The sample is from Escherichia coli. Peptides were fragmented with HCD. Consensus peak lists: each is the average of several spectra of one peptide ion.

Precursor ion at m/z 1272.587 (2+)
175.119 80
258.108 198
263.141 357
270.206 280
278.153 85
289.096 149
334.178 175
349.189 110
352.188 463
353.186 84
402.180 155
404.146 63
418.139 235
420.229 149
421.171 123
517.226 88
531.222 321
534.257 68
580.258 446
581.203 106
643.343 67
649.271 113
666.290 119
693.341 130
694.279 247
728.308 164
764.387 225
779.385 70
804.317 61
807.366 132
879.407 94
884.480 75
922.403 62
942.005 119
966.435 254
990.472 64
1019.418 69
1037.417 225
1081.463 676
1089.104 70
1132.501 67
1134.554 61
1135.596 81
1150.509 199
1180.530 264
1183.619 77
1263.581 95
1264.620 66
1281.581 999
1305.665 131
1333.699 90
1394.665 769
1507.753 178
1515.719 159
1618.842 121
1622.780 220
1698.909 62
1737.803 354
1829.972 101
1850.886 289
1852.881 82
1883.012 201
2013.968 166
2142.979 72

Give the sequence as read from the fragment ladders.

Taking the precursor at m/z 1272.587 with its charge of 2+, we get a neutral mass of 2543.159 Da.

From a start of water plus a proton (19.018), the y ions read from the C-terminal end:
y2 278.153: +259.135 = maybe K + M; order not shown
y3 349.189: +71.036 = A
y4 420.229: +71.040 = A
y 580.258: +160.029 = maybe C + G; order not shown
y 693.341: +113.083 = L/I
y 764.387: +71.046 = A
y 879.407: +115.020 = D
y 966.435: +87.028 = S
y 1081.463: +115.028 = D
y 1180.530: +99.067 = V
y 1281.581: +101.051 = T
y 1394.665: +113.084 = L/I
y 1507.753: +113.088 = L/I
y 1622.780: +115.027 = D
y 1737.803: +115.023 = D
y 1850.886: +113.083 = L/I
y 2013.968: +163.082 = Y
Gap between the last y ion and the whole peptide (MH+): 530.20 = an unresolved gap

From a start of one proton (1.007), the b ions read from the N-terminal end:
b 402.180: +401.173 = an unresolved gap
b 531.222: +129.042 = E
b 694.279: +163.057 = Y
b 807.366: +113.087 = L/I
b 922.403: +115.037 = D
b 1037.417: +115.014 = D
b 1150.509: +113.092 = L/I
b 1263.581: +113.072 = L/I

These steps get as far as (401.173 Da)EYLDDLLTVDSDAL(160.029 Da)AA(259.135 Da), leaving the gaps open. I and L are not distinguished.

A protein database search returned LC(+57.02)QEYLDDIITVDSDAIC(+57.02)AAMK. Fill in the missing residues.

- LC(+57.02)Q: calculated 401.173, observed 401.173
- C(+57.02): calculated 160.031, observed 160.029
- MK: calculated 259.135, observed 259.135
Whole peptide: calculated 2543.159 Da, measured 2543.159.

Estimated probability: 99%
Explained peaks: 278.153 y2; 349.189 y3; 420.229 y4; 580.258 y5; 693.341 y6; 764.387 y7; 879.407 y8; 966.435 y9; 1081.463 y10; 1180.530 y11; 1281.581 y12; 1394.665 y13; 1507.753 y14; 1622.780 y15; 1737.803 y16; 1850.886 y17; 2013.968 y18; 2142.979 y19; 402.180 b3; 531.222 b4; 694.279 b5; 807.366 b6; 922.403 b7; 1037.417 b8; 1150.509 b9; 1263.581 b10; 1019.418 b8-H2O; 1132.501 b9-H2O; 666.290 a5; 779.385 a6; 258.108 internal QE; 289.096 internal C(+57.02)Q; 418.139 internal C(+57.02)QE; 421.171 internal QEY; 534.257 internal QEYL; 581.203 internal C(+57.02)QEY